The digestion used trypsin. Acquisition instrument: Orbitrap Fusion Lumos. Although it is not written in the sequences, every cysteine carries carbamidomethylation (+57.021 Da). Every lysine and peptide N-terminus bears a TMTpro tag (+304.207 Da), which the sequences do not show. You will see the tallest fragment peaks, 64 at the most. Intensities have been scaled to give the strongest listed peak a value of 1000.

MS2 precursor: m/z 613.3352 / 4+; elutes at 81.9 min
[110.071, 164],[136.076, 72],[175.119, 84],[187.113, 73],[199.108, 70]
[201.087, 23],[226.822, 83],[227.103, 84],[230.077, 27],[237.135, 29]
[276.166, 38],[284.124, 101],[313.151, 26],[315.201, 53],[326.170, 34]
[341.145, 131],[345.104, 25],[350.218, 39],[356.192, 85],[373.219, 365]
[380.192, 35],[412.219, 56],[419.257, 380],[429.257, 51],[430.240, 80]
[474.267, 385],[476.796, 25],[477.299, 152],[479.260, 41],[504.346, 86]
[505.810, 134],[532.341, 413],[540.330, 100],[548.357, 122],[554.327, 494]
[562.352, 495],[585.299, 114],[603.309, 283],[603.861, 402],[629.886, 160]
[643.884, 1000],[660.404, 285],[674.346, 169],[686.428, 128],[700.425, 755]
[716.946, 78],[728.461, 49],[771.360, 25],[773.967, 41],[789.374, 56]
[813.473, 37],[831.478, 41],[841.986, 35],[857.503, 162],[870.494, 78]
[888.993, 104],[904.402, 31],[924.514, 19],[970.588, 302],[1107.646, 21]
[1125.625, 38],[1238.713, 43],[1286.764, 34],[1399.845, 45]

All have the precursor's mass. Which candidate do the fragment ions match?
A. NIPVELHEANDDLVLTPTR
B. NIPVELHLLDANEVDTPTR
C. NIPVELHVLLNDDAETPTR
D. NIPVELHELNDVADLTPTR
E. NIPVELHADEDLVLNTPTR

The peptide is NIPVELHVLLNDDAETPTR (C). b and y ions with a match: 13 for A, 12 for B, 23 for C, 12 for D and 12 for E.

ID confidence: 0.99
Labelled peaks:
- 110.071: imm H
- 175.119: y1
- 187.113: y3++
- 199.108: int TP
- 201.087: int AE
- 230.077: int ND
- 237.135: int HV
- 276.166: y2
- 326.170: int PVE
- 345.104: int NDD
- 350.218: int LHV
- 356.192: y3-NH3
- 373.219: y3
- 380.192: int ELH
- 419.257: b1
- 474.267: y4
- 479.260: int VELH
- 504.346: a2
- 532.341: b2
- 554.327: b7++
- 585.299: y5-H2O
- 603.309: y5
- 603.861: b8++
- 660.404: b9++
- 674.346: y6
- 716.946: b10++
- 728.461: b4
- 771.360: y7-H2O
- 773.967: b11++
- 789.374: y7
- 831.478: b12++
- 857.503: b5
- 888.993: b13++
- 904.402: y8
- 924.514: b14++
- 970.588: b6
- 1107.646: b7